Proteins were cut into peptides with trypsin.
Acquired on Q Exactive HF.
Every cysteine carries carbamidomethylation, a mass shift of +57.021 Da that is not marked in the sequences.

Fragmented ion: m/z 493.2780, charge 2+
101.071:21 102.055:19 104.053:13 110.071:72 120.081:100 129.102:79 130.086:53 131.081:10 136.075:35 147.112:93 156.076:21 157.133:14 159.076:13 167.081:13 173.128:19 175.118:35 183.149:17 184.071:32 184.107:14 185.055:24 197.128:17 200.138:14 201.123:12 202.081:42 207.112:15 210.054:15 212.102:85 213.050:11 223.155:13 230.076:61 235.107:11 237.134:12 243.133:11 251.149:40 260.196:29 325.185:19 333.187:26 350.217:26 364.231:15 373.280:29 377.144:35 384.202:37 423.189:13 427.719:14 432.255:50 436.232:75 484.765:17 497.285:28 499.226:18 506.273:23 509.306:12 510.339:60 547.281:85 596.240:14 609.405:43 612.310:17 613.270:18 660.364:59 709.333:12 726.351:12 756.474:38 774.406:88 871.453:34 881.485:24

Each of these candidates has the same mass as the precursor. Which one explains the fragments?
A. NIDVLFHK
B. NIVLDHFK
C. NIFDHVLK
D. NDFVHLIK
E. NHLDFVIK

Answer D: NDFVHLIK. Series b and y, matched ions: 1 for A, 1 for B, 3 for C, 10 for D and 3 for E.

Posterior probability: 0.99
Peaks accounted for:
H immonium	110.071
F immonium	120.081
y1-H2O	129.102
y1-NH3	130.086
y1	147.112
a2	202.081
b2-NH3	213.050
b2	230.076
y2	260.196
internal-VHL	350.217
internal-HLI	364.231
y3	373.280
b3	377.144
internal-FVH	384.202
precursor-NH3++	484.765
internal-FVHL	497.285
internal-DFVH	499.226
y4	510.339
b5-NH3	596.240
y5	609.405
b5	613.270
b6-NH3	709.333
b6	726.351
y6	756.474